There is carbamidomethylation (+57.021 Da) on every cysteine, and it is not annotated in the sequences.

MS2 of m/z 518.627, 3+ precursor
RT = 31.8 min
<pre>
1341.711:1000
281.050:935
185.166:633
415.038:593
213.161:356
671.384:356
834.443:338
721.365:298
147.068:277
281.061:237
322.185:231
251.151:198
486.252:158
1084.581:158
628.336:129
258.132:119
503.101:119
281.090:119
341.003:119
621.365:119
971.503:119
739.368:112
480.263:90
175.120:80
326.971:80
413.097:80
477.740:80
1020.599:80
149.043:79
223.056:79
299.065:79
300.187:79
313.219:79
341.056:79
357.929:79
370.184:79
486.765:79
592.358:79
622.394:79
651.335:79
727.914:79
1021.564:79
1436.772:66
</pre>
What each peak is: 175.120 [y1 +R] | 322.185 [y2 +F] | 721.365 [y6] | 834.443 [y7 +L] | 971.503 [y8 +H] | 486.252 [y8(2+)] | 1084.581 [y9 +L] | 1341.711 [y12 +SAV] | 727.914 [y13(2+) +I] | 213.161 [b2 +VI] | 300.187 [b3 +S] | 477.740 [y8-NH3(2+)] | 185.166 [a2] | 251.151 [int(LH)]
Peptide candidates:
#1 VISAVLHLGNLDFR, almost certain
PTMs: none
Chemical formula: C71H116N20O19
Theoretical neutral mass: 1552.8726 Da
Bonds covered: 9 of 13
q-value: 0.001
Order not fixed by the main ion series: A4-V5, G9-D12

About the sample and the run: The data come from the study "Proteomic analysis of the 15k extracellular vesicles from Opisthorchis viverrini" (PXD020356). Organism(s): Opisthorchis viverrini. The proteins were cleaved with trypsin. Instrument used: TripleTOF 6600.